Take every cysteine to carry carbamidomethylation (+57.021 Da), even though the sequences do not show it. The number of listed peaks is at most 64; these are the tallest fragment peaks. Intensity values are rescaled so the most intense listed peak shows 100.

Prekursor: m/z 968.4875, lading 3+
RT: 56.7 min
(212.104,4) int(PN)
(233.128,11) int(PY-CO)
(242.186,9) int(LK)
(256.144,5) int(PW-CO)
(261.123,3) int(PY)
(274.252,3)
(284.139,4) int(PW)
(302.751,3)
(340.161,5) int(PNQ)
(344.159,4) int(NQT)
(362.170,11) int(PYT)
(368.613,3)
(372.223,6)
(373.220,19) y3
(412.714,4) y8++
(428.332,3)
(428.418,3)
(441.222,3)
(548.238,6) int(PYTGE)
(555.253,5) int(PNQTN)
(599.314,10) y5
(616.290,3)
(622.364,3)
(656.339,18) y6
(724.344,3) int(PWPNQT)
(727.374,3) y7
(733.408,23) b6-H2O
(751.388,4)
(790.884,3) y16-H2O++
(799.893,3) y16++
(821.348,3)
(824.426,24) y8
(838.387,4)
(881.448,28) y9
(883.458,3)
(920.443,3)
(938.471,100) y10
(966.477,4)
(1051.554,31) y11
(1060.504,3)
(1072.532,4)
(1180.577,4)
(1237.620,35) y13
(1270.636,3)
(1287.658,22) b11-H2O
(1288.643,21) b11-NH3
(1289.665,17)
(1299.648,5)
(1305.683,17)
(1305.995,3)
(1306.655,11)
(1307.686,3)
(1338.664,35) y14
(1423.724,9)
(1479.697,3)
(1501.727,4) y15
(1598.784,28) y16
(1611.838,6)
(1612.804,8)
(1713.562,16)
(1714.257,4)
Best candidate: EPLKPWPNQTNPYTGEIGGPAGPEPTR - almost certain
Modified residues: none
Elemental formula: C130H195N35O41
Theoretical neutral mass: 2902.4250 Da
Intensity explained: 74%
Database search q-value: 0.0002
From protein: Succinate dehydrogenase assembly factor 4, mitochondrial (Sirup, Q9VLU6)
Position in protein: 79-105
Taxon: Drosophila melanogaster
Observed mass: 2902.441 Da
Residues whose order the peaks leave open: E1-N11, G15-E16, P23-E24, P25-R27

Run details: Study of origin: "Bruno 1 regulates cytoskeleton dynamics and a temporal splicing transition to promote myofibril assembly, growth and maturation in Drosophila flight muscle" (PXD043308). Organism: Drosophila melanogaster. Sample conditions: material: flight muscle. Digestion was done with trypsin. The fragmentation method was HCD, and the measurements were made on Q Exactive HF.